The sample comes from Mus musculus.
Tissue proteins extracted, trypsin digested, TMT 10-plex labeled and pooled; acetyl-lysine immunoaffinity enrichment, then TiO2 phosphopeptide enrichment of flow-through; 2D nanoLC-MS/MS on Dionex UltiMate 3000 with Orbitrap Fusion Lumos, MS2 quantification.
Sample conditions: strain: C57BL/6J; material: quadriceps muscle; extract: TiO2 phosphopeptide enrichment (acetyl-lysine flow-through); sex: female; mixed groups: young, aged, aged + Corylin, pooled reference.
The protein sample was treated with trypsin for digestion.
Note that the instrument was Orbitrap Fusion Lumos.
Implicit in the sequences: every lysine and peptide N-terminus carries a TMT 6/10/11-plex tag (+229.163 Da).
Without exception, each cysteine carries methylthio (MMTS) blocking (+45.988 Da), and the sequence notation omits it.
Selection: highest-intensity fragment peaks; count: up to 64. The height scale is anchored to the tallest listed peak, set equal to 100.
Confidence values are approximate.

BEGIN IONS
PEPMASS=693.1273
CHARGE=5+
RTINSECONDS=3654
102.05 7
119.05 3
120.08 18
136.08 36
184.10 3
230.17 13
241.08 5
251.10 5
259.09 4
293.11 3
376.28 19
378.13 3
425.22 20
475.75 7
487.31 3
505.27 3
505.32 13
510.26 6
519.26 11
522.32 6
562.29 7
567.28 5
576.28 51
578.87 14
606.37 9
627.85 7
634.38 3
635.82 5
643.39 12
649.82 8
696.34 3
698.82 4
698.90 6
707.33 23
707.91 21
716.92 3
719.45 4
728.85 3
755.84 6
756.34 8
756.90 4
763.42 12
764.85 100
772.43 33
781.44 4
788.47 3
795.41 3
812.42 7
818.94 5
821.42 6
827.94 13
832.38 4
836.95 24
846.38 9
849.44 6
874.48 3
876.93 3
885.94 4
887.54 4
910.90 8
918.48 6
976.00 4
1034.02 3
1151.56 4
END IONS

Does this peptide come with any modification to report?
Yes. To be listed: phosphorylation on S21.

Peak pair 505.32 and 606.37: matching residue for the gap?
With a residue mass of 101.05, threonine (T) matches the gap of 101.05.

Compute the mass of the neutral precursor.
Computed: 3460.600 Da. Method: (m/z − 1.00728) × 5.

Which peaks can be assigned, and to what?
y1 +K: 376.28
y2 +E: 505.32
y3 +T: 606.37
y4 +I: 719.45
y8++: 627.85
y10++ +EE: 756.90
y11++ +E: 821.42
y12++ +E: 885.94
b6: 849.44
b6++: 425.22
b7++ +T: 475.75
b8++ +S: 519.26
b9 +N: 1151.56
b9++: 576.28
b10++ +F: 649.82
b11++ +D: 707.33
b12++ +D: 764.85
b13++ +Y: 846.38
b14++ +E: 910.90
y2-H2O: 487.31
y5-H3PO4: 788.47
y6-H3PO4: 887.54
y7-H3PO4++: 522.32
y8-H3PO4++: 578.87
y9-H3PO4++: 643.39
y10-H3PO4++: 707.91
y11-H3PO4++: 772.43
y11-H2O++: 812.42
y12-H3PO4++: 836.95
y12-H2O++: 876.93
y13-H3PO4++: 918.48
y14-H3PO4++: 976.00
b8-H2O++: 510.26
b9-H2O++: 567.28
b11-NH3++: 698.82
b12-H2O++: 755.84
b12-NH3++: 756.34
internal EE-H2O: 241.08
internal EE: 259.09
internal YE: 293.11
internal FDD: 378.13
imm. E: 102.05
imm. F: 120.08
imm. Y: 136.08
cleaved tag: 230.17

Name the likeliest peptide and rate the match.
FRGSGDTSNFDDYEEEEIRVS(ph)ITEK, 99%